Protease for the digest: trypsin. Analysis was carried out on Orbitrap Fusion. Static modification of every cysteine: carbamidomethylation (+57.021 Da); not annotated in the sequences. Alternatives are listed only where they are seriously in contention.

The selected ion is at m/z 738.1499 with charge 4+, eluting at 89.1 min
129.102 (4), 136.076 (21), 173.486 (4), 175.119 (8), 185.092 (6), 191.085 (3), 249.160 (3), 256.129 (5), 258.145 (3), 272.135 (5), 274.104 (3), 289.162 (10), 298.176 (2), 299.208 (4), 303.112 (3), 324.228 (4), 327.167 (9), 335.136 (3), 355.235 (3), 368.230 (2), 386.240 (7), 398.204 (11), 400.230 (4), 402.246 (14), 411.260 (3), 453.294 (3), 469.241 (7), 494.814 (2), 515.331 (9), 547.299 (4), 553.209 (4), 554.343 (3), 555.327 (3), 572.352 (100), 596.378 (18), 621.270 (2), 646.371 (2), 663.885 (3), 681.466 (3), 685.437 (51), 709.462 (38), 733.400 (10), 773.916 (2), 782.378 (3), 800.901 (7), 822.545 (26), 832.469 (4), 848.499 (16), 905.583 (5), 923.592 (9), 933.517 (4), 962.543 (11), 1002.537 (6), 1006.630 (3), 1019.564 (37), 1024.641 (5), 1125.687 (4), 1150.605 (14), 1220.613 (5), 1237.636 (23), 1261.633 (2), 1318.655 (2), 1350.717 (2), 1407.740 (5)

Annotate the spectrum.
175.119 → y1
289.162 → y2
402.246 → y3
515.331 → y4
572.352 → y5
685.437 → y6
848.499 → y7
962.543 → y8
1019.564 → y9
1150.605 → y10
1237.636 → y11
1350.717 → y12
1407.740 → y13
299.208 → b3
386.240 → b4
596.378 → b6
709.462 → b7
355.235 → b7++
822.545 → b8
923.592 → b9
1024.641 → b10
1125.687 → b11
663.885 → b13++
272.135 → y2-NH3
555.327 → y5-NH3
1002.537 → y9-NH3
1220.613 → y11-NH3
368.230 → b4-H2O
905.583 → b9-H2O
453.294 → b9-H2O++
1006.630 → b10-H2O
554.343 → b11-H2O++
681.466 → a7
185.092 → internal SP
258.145 → internal AVS
274.104 → internal SEG
298.176 → internal SPL
303.112 → internal MGN
324.228 → internal PLL
335.136 → internal GNY
411.260 → internal SPLL
136.076 → imm. Y

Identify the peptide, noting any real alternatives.
KAVSPLLLTTTNSSEGLSMGNYIGLINR
Match confidence: confident

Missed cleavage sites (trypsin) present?
Total missed: 1 (after K1).

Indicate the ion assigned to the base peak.
Peak m/z 572.352 -> y5: the last 5 residues (GLINR), charge 1+.